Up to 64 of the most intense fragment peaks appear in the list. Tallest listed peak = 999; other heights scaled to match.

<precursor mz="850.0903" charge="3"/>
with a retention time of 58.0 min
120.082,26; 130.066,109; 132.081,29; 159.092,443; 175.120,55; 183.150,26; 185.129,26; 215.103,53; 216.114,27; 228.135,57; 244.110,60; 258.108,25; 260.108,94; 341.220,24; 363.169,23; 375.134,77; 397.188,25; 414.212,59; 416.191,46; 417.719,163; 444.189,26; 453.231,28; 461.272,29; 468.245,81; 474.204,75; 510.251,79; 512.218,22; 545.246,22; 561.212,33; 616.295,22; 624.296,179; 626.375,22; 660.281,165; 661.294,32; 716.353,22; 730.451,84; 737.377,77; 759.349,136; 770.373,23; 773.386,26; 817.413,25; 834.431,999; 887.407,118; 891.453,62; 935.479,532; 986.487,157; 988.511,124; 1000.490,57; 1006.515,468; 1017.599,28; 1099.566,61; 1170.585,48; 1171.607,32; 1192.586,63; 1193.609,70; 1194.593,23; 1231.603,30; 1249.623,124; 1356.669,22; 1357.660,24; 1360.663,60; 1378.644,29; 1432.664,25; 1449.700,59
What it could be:
- VDMQWVQVLAEGWATPLNGFMR	0.99
Calculated monoisotopic mass: 2547.2403 Da | Mass error: +3.5 ppm | Bond coverage: 18 of 21 | Protein match: Bifunctional 3'-phosphoadenosine 5'-phosphosulfate synthase 1 (PAPSS1, O43252) | Location: 262-283 | Observed mass: 2547.249 Da
Marked peaks: y1 (175.12); y3 (453.23); y4 (510.25); y5 (624.30); y6 (737.38); y7 (834.43); y7^2 (417.72); y8 (935.48); y8^2 (468.25); y9 (1006.52); y10 (1192.59); y11 (1249.62); y12 (1378.64); y13 (1449.70); b2 (215.10); b4 (474.20); b5 (660.28); b6 (759.35); b7 (887.41); b8 (986.49); b9 (1099.57); b10 (1170.59); b12 (1356.67); y7-17 (817.41); y9-18 (988.51); y11-18 (1231.60); y12-18 (1360.66); y13-17 (1432.66); y13-18^2 (716.35); y14-17^2 (773.39); LA internal (185.13); GW-28 internal (216.11); VQ internal (228.14); GW internal (244.11); AEG internal (258.11); MQ internal (260.11); QVL internal (341.22); DMQ internal (375.13); QWV internal (414.21); GWAT internal (416.19); AEGW internal (444.19); DMQW internal (561.21); imm(F) (120.08); imm(W) (159.09)

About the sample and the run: Sample organism: Homo sapiens. Protein digestion was performed with trypsin. Ion dissociation was performed by HCD.